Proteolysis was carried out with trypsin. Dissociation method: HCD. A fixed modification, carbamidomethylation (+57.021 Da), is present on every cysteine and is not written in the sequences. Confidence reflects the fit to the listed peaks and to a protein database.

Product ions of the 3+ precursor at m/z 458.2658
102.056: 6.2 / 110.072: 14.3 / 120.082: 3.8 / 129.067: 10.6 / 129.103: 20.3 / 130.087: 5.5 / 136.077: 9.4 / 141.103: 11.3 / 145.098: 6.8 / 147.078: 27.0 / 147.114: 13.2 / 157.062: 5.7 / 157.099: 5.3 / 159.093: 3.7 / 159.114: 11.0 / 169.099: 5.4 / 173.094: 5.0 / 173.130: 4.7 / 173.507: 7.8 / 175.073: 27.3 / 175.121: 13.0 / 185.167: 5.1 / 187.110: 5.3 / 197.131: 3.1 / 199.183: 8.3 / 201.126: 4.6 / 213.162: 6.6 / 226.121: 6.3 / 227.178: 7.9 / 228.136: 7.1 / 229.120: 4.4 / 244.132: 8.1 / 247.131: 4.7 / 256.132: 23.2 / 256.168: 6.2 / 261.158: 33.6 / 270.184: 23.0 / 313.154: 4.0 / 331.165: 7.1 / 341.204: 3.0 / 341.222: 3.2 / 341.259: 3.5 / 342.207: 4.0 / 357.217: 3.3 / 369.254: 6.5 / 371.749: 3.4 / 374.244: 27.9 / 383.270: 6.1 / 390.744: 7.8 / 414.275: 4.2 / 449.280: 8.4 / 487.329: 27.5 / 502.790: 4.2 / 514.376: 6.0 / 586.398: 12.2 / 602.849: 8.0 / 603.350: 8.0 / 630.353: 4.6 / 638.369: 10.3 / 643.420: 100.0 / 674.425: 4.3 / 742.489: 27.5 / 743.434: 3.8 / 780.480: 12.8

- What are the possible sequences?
  PASLSHHEILLR
Match probability: 0.99

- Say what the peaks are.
  643.420: y5; 256.132: b3; 110.072: imm(H); 175.121: y1; 780.480: y6; 141.103: a2; 638.369: y11^2; 602.849: y10^2; 603.350: y10^2 isotope; 390.744: y6^2; 228.136: a3; 102.056: imm(E); 514.376: y4; 169.099: b2; 502.790: y8^2

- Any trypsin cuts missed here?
  Zero.